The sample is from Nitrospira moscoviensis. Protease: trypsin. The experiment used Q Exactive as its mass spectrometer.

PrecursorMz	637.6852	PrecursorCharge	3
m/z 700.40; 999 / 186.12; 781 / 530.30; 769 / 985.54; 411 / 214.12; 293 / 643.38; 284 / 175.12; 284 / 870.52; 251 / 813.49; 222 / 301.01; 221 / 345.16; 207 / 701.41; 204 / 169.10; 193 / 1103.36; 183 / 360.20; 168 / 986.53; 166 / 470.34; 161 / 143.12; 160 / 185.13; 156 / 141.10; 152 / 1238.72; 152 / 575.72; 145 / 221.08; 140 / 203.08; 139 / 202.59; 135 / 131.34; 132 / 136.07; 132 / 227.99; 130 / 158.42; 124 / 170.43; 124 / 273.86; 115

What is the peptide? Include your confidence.
NVMALAAGVVDGLGLGLNAR 99%

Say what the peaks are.
| m/z | ion |
|---|---|
| 175.12 | y1 |
| 185.13 | internal-AL |
| 186.12 | a2 |
| 203.08 | internal-MA |
| 214.12 | b2 |
| 345.16 | b3 |
| 360.20 | y3 |
| 530.30 | y5 |
| 643.38 | y6 |
| 700.40 | y7 |
| 813.49 | y8 |
| 870.52 | y9 |
| 985.54 | y10 |

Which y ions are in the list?
y1, y3, y5, y6, y7, y8, y9 and y10.